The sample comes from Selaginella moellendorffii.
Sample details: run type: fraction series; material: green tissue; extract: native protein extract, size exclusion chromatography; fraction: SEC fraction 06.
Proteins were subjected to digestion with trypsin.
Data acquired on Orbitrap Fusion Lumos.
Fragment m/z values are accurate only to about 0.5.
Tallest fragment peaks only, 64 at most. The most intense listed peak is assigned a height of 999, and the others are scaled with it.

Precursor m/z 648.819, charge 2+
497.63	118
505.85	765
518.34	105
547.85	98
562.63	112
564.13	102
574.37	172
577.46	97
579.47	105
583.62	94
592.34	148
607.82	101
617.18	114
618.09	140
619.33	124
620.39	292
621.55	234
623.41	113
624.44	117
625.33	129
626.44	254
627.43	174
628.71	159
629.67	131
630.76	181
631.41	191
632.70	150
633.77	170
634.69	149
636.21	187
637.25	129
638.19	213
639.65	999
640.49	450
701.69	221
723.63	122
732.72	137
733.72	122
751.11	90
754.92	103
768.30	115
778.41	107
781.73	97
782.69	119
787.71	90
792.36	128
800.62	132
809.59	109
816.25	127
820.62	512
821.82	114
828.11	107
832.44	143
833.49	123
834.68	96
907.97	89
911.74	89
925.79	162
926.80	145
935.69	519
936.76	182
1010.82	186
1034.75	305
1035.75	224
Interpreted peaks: 620.39 (y6), 820.62 (y8 +SL), 935.69 (y9 +D), 1034.75 (y10 +V), 792.36 (b7), 639.65 (p-H2O 2+), 936.76 (y9 iso1), 1035.75 (y10 iso1)
Proposed sequence: FDVDSLDSSLAK
How sure: very high, 99%
Modifications: none
Calculated mass: 1295.6245 Da
Intensity explained: 27%
Bond coverage: 5 of 11
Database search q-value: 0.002